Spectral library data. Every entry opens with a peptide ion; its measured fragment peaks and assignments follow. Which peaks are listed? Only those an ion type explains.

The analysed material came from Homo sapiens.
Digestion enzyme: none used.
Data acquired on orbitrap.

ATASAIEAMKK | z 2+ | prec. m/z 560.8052
picco 129.102: 9999 "y(1)-H2O"
picco 145.097: 3739 "a(2)"
picco 147.113: 919 "y(1)"
picco 155.081: 3990 "b(2)-H2O"
picco 173.092: 2359 "b(2)"
picco 226.119: 1986 "b(3)-H2O"
picco 275.208: 1120 "y(2)"
picco 406.249: 742 "y(3)"
picco 477.286: 1437 "y(4)"
picco 606.328: 2600 "y(5)"
picco 719.414: 2429 "y(6)"
picco 790.447: 2046 "y(7)"
picco 877.483: 4030 "y(8)"
picco 948.517: 3008 "y(9)"
P(correct): 0.99

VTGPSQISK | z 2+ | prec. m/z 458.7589
picco 130.086: 1724 "y(1)-NH3"
picco 147.113: 2911 "y(1)"
picco 173.129: 8656 "a(2)"
picco 183.113: 1100 "b(2)-H2O"
picco 201.123: 4372 "b(2)"
picco 234.145: 2298 "y(2)"
picco 240.134: 2010 "b(3)-H2O"
picco 242.114: 1957 "internal-GPS"
picco 295.141: 1201 "internal-PSQ-H2O"
picco 313.151: 2694 "internal-PSQ"
picco 330.190: 4868 "y(6)++"
picco 347.229: 2316 "y(3)"
picco 370.172: 2889 "internal-GPSQ"
picco 426.235: 1002 "internal-PSQI"
picco 562.320: 2981 "y(5)"
picco 659.372: 5583 "y(6)"
picco 716.394: 9999 "y(7)"
picco 817.442: 7162 "y(8)"
P(correct): 0.99

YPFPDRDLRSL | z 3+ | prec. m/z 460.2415
picco 120.081: 4428 "imm(F)"
picco 132.102: 347 "y(1)"
picco 136.076: 9481 "imm(Y)"
picco 201.123: 285 "y(2)-H2O"
picco 217.134: 3718 "internal-PF-CO"
picco 219.134: 310 "y(2)"
picco 233.129: 428 "a(2)"
picco 245.129: 720 "internal-PF"
picco 261.124: 234 "b(2)"
picco 375.235: 1146 "y(3)"
picco 484.214: 807 "internal-PDRD"
picco 488.319: 2842 "y(4)"
picco 551.290: 436 "y(9)-NH3++"
picco 603.346: 316 "y(5)"
picco 728.335: 1568 "internal-PFPDRD"
picco 759.450: 2325 "y(6)"
picco 857.445: 676 "y(7)-NH3"
picco 954.499: 3564 "y(8)-NH3"
picco 971.534: 9999 "y(8)"
picco 1118.594: 6913 "y(9)"
picco 1215.647: 6537 "y(10)"
P(correct): 0.99